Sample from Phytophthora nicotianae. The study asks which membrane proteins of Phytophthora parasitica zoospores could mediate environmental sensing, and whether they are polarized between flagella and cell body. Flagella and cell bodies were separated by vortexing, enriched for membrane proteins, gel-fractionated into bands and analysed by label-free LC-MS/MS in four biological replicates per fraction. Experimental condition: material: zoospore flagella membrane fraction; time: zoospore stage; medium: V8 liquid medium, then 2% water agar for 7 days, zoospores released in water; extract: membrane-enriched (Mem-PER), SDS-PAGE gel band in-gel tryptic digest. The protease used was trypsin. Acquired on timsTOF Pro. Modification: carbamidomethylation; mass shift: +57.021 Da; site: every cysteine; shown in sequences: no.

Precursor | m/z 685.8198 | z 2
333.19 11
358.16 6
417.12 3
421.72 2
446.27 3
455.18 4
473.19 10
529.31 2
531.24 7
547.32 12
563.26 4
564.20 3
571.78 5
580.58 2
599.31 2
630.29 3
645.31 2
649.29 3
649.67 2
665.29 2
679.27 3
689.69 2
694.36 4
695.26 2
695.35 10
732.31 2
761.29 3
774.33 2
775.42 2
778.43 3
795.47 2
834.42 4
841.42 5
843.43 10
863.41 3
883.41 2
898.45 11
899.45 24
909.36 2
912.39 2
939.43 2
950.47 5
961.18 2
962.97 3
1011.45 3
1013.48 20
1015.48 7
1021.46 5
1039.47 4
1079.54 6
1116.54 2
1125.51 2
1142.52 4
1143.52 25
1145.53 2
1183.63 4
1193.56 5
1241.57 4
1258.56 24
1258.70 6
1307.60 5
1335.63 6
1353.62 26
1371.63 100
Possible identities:
  IDEDGFM[+15.9949]TITGR | 0.99
PTMs: oxidation on M7
Formula: C57H91N15O22S
Mass error: +4.9 ppm
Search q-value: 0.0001
Precursor neutral mass: 1369.625 Da
Identified fragments: y3 (333.19), b3 (358.16), int DEDG (417.12), y4 (446.27), b4-H2O (455.18), b4 (473.19), y5-H2O (529.31), y5 (547.32), y6 (694.36), y7 (841.42), y8 (898.45), y9 (1013.48), y10 (1142.52)